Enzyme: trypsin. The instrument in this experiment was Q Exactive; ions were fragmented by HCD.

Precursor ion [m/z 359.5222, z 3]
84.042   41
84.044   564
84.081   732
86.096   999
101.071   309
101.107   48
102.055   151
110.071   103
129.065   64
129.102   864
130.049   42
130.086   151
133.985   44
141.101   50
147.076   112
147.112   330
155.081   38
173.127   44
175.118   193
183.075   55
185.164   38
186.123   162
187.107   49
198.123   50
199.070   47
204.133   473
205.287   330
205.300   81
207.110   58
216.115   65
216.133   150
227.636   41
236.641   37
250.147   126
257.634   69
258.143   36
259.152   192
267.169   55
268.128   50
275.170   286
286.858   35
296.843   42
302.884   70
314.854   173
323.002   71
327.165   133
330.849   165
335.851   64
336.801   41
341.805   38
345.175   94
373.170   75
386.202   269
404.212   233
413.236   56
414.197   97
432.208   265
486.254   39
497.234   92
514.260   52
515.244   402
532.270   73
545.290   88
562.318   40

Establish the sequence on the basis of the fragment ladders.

The neutral mass of the precursor (m/z 359.5222, 3+) is 1075.545 Da.

y series, reading in from the C-terminus, initial value water plus a proton (19.018):
y1 147.112: +128.094 = K
y2 204.133: +57.021 = G
y3 275.170: +71.037 = A
y4 404.212: +129.042 = E
y5 532.270: +128.058 = Q
Gap from the last y ion to MH+: 544.28 = a gap of unknown composition

b series, read from the N-terminus, starting from a proton (1.007):
b2 216.133: +215.126 = a gap, perhaps K + S
b3 345.175: +129.042 = E
b4 432.208: +87.033 = S
b5 545.290: +113.082 = L/I

From these steps alone: <215.126>ESLQEAGK. L = Leu or Ile.

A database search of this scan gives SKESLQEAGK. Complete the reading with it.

SK weighs 215.127, for the gap of 215.126.
The whole peptide comes to 1075.551 Da, against 1075.545 measured.

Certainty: 0.99
Ions assigned:
mz,ion
86.096,imm L/I
129.102,y1-H2O
84.081,imm K-NH3
84.044,imm E-H2O
204.133,y2
515.244,y5-NH3
147.112,y1
101.071,imm Q
275.170,y3
386.202,y4-H2O
432.208,b4
404.212,y4
186.123,y2-H2O
102.055,imm E
130.086,y1-NH3
216.133,b2
327.165,b3-H2O
414.197,b4-H2O
345.175,b3
545.290,b5
532.270,y5
257.634,y5-H2O++
129.065,internal AG
514.260,y5-H2O
198.123,b2-H2O
187.107,y2-NH3
101.107,imm K
486.254,y9-H2O++
258.143,y3-NH3